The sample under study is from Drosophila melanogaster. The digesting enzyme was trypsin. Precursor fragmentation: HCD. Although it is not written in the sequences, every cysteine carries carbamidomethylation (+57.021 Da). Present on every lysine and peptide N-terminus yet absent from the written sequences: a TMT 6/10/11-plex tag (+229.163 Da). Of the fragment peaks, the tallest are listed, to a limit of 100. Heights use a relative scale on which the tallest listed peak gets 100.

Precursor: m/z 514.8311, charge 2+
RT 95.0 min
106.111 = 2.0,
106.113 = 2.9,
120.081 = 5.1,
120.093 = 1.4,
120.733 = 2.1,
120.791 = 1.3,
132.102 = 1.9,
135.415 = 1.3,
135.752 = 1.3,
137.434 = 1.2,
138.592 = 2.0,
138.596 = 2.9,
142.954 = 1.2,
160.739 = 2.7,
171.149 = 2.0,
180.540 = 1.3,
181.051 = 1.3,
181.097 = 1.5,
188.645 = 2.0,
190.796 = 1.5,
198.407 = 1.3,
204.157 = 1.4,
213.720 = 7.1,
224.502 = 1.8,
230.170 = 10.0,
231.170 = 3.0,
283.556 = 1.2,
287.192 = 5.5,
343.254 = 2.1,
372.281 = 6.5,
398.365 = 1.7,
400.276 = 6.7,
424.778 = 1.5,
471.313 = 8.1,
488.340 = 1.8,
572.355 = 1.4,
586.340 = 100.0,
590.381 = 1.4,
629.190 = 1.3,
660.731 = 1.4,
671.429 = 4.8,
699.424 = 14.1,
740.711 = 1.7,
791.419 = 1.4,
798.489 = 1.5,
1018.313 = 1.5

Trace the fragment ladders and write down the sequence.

Taking the precursor at m/z 514.8311 with its charge of 2+, we get a neutral mass of 1027.648 Da.

The b ions, taken from the N-terminus, build up from a proton (1.007):
b1 287.192: +286.185 = G with the terminal +229.16
b2 400.276: +113.084 = L/I
b3 471.313: +71.037 = A
b4 586.340: +115.027 = D
b5 699.424: +113.084 = L/I
b6 798.489: +99.065 = V
Remainder from the last b ion to MH+ minus water: 212.16 = a gap (could be L/I + V, in either order)

Sequence with mass gaps: GLADLV[212.16]. L = Leu or Ile.

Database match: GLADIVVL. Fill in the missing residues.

212.16: VL, 212.152 by calculation
Its calculated mass is 1027.648 Da, and the precursor gives 1027.648.

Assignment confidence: 99%
Labelled peaks: {"y(1)": 132.10, "cleaved tag": 230.17, "y(2)": 231.17, "b(1)": 287.19, "a(2)": 372.28, "b(2)": 400.28, "b(3)": 471.31, "b(4)": 586.34, "a(5)": 671.43, "b(5)": 699.42, "b(6)": 798.49}